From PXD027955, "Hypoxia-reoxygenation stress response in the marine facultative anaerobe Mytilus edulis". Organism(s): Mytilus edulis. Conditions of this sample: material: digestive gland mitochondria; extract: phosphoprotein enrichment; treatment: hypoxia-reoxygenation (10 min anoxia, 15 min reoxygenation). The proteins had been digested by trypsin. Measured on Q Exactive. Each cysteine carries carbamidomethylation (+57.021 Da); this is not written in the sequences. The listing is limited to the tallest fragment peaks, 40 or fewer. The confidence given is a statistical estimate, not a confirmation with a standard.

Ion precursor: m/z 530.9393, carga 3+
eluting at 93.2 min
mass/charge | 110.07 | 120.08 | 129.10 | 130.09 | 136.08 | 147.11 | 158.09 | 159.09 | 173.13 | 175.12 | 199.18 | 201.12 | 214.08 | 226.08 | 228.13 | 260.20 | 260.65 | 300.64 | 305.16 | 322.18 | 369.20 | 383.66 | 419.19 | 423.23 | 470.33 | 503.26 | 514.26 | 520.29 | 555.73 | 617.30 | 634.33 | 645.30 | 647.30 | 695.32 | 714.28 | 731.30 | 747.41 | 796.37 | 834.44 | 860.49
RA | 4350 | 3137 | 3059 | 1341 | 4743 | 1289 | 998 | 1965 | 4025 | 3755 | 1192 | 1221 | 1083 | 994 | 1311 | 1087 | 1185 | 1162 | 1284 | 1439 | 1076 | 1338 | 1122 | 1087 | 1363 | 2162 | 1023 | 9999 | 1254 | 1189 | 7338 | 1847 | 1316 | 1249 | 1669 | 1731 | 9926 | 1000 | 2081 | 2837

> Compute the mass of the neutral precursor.
1589.796 Da, from (m/z − 1.00728) × 3.

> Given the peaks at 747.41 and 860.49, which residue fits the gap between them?
Peak-to-peak difference 113.08; matches leucine or isoleucine (L/I), residue mass 113.08.

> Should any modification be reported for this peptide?
No, nothing to report.

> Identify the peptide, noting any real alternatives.
GCSLQNAILNPTFR - confident

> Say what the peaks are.
120.08 immonium F, 158.09 y1-NH3, 173.13 int(SL-CO), 175.12 y1, 201.12 int(SL), 228.13 int(LN), 260.65 y4 2+, 305.16 y2-NH3, 322.18 y2, 423.23 y3, 503.26 y4-NH3, 520.29 y4, 617.30 y5-NH3, 634.33 y5, 714.28 b7-NH3, 747.41 y6, 860.49 y7

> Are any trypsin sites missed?
There are none.

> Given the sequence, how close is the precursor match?
The m/z calculates to 530.9401, so the error is -1.5 ppm.